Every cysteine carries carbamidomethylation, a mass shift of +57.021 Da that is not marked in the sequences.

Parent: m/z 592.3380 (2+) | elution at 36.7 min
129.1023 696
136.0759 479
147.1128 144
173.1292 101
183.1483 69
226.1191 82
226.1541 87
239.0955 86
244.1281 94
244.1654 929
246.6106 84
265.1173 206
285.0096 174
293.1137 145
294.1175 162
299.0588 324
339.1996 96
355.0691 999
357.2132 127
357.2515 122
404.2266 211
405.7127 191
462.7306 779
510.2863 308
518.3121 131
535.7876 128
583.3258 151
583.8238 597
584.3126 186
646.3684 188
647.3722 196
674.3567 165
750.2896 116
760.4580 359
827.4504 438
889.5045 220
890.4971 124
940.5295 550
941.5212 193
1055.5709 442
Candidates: {"KDINELNLPK": 0.99}
PTMs: none | Molecular formula: C52H90N14O17 | Matched intensity: 40% | Backbone bonds with an ion: 6 of 9 | Source protein: NEDD8-conjugating enzyme Ubc12 (UBE2M, P61081) | Residues: 36-45
Identified fragments: 147.1128 = y1, 244.1654 = y2, 357.2515 = y3, 827.4504 = y7, 1055.5709 = y9, 244.1281 = b2, 357.2132 = b3, 129.1023 = y1-H2O, 226.1541 = y2-H2O, 226.1191 = b2-H2O, 339.1996 = b3-H2O, 510.2863 = b9-H2O^2, 583.3258 = prec-H2O^2, 583.8238 = prec-NH3^2

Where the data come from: The sample under study is from Homo sapiens. The technique used to fragment the peptides was HCD.